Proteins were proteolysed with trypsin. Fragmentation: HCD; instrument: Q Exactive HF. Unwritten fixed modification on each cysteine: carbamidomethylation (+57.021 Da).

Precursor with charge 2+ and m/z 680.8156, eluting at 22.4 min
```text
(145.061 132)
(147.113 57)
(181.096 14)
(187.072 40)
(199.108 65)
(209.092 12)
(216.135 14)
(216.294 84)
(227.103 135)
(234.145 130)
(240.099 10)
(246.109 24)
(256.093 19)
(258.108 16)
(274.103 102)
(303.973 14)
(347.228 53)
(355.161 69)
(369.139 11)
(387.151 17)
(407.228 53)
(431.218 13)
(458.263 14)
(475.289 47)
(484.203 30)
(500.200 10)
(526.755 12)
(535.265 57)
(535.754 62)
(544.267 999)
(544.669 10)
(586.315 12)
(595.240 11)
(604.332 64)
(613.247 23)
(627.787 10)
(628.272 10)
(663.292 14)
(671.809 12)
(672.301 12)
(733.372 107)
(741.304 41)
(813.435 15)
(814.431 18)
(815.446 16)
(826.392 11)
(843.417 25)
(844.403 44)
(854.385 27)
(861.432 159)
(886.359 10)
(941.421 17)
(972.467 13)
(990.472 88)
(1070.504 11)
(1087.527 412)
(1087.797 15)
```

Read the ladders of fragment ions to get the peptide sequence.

The precursor at m/z 680.8156, charge 2+, has a neutral mass of 1359.617 Da.

The y series goes from the C-terminus, and its starting value is water plus a proton (19.018):
y1 147.113: +128.095 = K
y2 234.145: +87.032 = S
y3 347.228: +113.083 = L/I
y4 475.289: +128.061 = Q
y5 604.332: +129.043 = E
y6 733.372: +129.040 = E
y7 861.432: +128.060 = Q
y8 990.472: +129.040 = E
y9 1087.527: +97.055 = P
Taking the last y ion from MH+ leaves 273.10 = possibly C(+57.02) + L/I, or S + W (order not shown)

The b series goes from the N-terminus, and its starting value is a proton (1.007):
b2 145.061: +144.054 = possibly G + S (order not shown)
b3 274.103: +129.042 = E
b5 500.200: +226.097 = possibly E + P (order not shown)

The steps fix (144.054 Da)EPEQEEQLSK, where a mass stands for residues that they leave open. L is written for L/I.

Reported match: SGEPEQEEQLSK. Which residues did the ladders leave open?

The gap of 144.054 is SG, calculated 144.053.
The peptide's calculated mass is 1359.615 Da.

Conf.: 99%
Assigned peaks: 145.061 (b2); 147.113 (y1); 187.072 (GE internal); 199.108 (EP-CO internal); 209.092 (EP-H2O internal); 216.135 (y2-H2O); 227.103 (EP internal); 234.145 (y2); 240.099 (EQ-H2O internal); 246.109 (a3); 256.093 (b3-H2O); 258.108 (EQ internal); 274.103 (b3); 347.228 (y3); 355.161 (PEQ internal); 369.139 (EQE-H2O internal); 387.151 (EQE internal); 431.218 (y7^2+); 458.263 (y4-NH3); 475.289 (y4); 484.203 (EPEQ internal); 500.200 (b5); 535.265 (y9-H2O^2+); 535.754 (y9-NH3^2+); 544.267 (y9^2+); 586.315 (y5-H2O); 604.332 (y5); 613.247 (PEQEE internal); 671.809 (prec-H2O^2+); 672.301 (prec-NH3^2+); 733.372 (y6); 741.304 (PEQEEQ internal); 843.417 (y7-H2O); 844.403 (y7-NH3); 861.432 (y7); 972.467 (y8-H2O); 990.472 (y8); 1070.504 (y9-NH3); 1087.527 (y9)